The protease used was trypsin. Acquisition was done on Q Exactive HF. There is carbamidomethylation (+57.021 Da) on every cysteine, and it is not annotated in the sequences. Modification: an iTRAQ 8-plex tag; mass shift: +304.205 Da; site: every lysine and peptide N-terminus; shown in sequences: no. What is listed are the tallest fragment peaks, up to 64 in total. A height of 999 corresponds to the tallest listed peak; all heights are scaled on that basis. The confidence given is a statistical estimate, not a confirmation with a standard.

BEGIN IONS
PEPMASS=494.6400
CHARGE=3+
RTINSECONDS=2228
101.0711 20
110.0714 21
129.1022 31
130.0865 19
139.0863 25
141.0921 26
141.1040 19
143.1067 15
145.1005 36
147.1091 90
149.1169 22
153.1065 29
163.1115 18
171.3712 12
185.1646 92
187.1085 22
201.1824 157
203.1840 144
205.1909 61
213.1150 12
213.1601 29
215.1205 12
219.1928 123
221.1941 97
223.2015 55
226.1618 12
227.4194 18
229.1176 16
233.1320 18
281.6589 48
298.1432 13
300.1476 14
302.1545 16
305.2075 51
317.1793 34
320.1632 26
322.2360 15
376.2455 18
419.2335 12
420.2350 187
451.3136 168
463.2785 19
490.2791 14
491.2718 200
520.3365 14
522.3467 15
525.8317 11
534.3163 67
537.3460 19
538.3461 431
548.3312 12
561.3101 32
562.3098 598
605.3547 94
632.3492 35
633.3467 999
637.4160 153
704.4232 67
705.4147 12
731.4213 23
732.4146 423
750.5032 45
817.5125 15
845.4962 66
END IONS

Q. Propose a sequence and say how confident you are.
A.
1) DAAAVLVSK - 99%

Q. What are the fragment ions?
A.
185.1646	VL-CO internal
213.1601	VL internal
226.1618	y1++
420.2350	b1
451.3136	y1
463.2785	a2
491.2718	b2
520.3365	y2-H2O
534.3163	a3
538.3461	y2
562.3098	b3
605.3547	a4
633.3467	b4
637.4160	y3
704.4232	a5
732.4146	b5
750.5032	y4
845.4962	b6

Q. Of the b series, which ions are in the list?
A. b1, b2, b3, b4, b5 and b6.

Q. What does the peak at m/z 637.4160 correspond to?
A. The signal at m/z 637.4160 corresponds to y3, namely the last 3 residues (VSK), charge 1+.

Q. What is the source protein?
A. Tubulin-specific chaperone D (TBCD, A0A452FBF4), residues 213 to 221 (not unique: other genes encoding it, 1).